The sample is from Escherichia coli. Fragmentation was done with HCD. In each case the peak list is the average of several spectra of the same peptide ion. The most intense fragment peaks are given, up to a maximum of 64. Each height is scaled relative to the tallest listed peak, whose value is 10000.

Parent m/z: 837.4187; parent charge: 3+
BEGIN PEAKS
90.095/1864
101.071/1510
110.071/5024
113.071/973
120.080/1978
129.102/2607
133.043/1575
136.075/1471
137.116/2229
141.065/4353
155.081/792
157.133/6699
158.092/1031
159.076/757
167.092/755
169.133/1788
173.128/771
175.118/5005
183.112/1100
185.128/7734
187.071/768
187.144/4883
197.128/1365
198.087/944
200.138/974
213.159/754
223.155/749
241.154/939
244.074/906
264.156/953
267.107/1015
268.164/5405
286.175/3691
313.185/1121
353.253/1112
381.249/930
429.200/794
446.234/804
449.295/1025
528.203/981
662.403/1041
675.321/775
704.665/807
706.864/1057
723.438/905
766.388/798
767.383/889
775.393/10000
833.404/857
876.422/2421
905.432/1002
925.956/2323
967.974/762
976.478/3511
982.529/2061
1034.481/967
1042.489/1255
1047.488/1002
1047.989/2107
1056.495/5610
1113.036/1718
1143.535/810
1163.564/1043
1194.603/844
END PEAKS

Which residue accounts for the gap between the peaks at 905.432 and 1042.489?
The gap amounts to 137.057; the matching residue is histidine (H) at residue mass 137.059.

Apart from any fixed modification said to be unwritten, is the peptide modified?
Yes, as follows: carbamidomethylation on C5.

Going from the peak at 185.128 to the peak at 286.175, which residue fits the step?
A residue mass of 101.048, that of threonine (T), matches the observed gap of 101.047.

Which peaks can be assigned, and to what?
175.118 (y1), 446.234 (y4), 905.432 (y8), 1042.489 (y9), 1143.535 (y10), 706.864 (y12^2+), 775.393 (y13^2+), 876.422 (y15^2+), 925.956 (y16^2+), 976.478 (y17^2+), 1056.495 (y18^2+), 1113.036 (y19^2+), 1163.564 (y20^2+), 185.128 (b2), 286.175 (b3), 158.092 (y1-NH3), 766.388 (y13-H2O^2+), 967.974 (y17-NH3^2+), 1047.488 (y18-H2O^2+), 1047.989 (y18-NH3^2+), 268.164 (b3-H2O), 381.249 (b4-H2O), 157.133 (a2), 267.107 (int(HE)), 101.071 (imm Q), 110.071 (imm H), 133.043 (imm C(cam))

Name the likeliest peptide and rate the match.
1. ALTIC(cam)TVSDHIRTHEQTTAAER [0.99]

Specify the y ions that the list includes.
y1, y4, y8, y9, y10, y12, y13, y15, y16, y17, y18, y19 and y20.

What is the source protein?
Purine nucleoside phosphorylase DeoD-type (deoD, P0ABP8), residues 197 to 218.